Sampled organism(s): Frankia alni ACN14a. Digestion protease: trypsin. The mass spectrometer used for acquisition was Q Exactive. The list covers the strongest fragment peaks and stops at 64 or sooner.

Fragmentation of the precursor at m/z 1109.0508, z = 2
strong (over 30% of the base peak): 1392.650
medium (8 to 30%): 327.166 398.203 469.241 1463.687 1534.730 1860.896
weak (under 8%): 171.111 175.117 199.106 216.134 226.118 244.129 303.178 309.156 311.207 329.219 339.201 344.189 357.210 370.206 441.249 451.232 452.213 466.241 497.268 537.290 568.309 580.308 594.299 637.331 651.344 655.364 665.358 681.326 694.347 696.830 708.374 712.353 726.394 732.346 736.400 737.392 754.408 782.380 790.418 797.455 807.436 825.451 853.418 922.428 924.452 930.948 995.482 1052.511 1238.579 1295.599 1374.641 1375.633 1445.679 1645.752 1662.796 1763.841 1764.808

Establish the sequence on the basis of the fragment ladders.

Charge 2+ and m/z 1109.0508 put the neutral mass of the precursor at 2216.087 Da.

The y ions, taken from the C-terminus, build up from water plus a proton (19.018):
y1 175.117: +156.099 = R
y ion 303.178: +128.061 = a gap consistent with Q, or A + G
y ion 466.241: +163.063 = Y
y ion 594.299: +128.058 = a gap consistent with Q, or A + G
y ion 681.326: +87.027 = S
y ion 782.380: +101.054 = T
y ion 853.418: +71.038 = A
y ion 924.452: +71.034 = A
y ion 995.482: +71.030 = A
y ion 1052.511: +57.029 = G
y ion 1238.579: +186.068 = a gap consistent with W, or A + D, or E + G
y ion 1295.599: +57.020 = G
y ion 1392.650: +97.051 = P
y ion 1463.687: +71.037 = A
y ion 1534.730: +71.043 = A
y ion 1662.796: +128.066 = Q
y ion 1763.841: +101.045 = T
y ion 1860.896: +97.055 = P
Subtracting the last y ion from MH+: 356.20 = an unresolved gap

b ions, from the N-terminus, starting at a proton (1.007):
b ion 244.129: +243.122 = a gap consistent with D + K, or R + S
b ion 357.210: +113.081 = L/I
b ion 754.408: +397.198 = an unresolved gap
b ion 825.451: +71.043 = A

From these steps alone: <gap 243.122>LPTQAAPG<gap 186.068>GAAATS<gap 128.058>Y<gap 128.061>R. Any L could be I.

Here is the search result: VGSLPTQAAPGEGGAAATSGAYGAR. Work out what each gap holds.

- VGS: calculated 243.122, observed 243.122
- EG: calculated 186.064, observed 186.068
- GA: calculated 128.059, observed 128.058
- GA: calculated 128.059, observed 128.061
Calculated mass 2216.082 Da; observed 2216.087 Da.

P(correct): 99%
Assignments: 171.111 [internal-PT-CO], 175.117 [y1], 199.106 [internal-PT], 216.134 [a3], 226.118 [b3-H2O], 244.129 [b3], 303.178 [y3], 309.156 [internal-PTQ-H2O], 327.166 [internal-PTQ], 329.219 [a4], 339.201 [b4-H2O], 357.210 [b4], 398.203 [internal-PTQA], 466.241 [y4], 469.241 [internal-PTQAA], 594.299 [y6], 665.358 [b7-H2O], 681.326 [y7], 696.830 [y16++], 732.346 [y17++], 736.400 [b8-H2O], 737.392 [b8-NH3], 754.408 [b8], 782.380 [y8], 797.455 [a9], 807.436 [b9-H2O], 825.451 [b9], 853.418 [y9], 922.428 [y21-NH3++], 924.452 [y10], 930.948 [y21++], 995.482 [y11], 1052.511 [y12], 1238.579 [y14], 1295.599 [y15], 1374.641 [y16-H2O], 1375.633 [y16-NH3], 1392.650 [y16], 1445.679 [y17-H2O], 1463.687 [y17], 1534.730 [y18], 1645.752 [y19-NH3], 1662.796 [y19], 1763.841 [y20], 1860.896 [y21]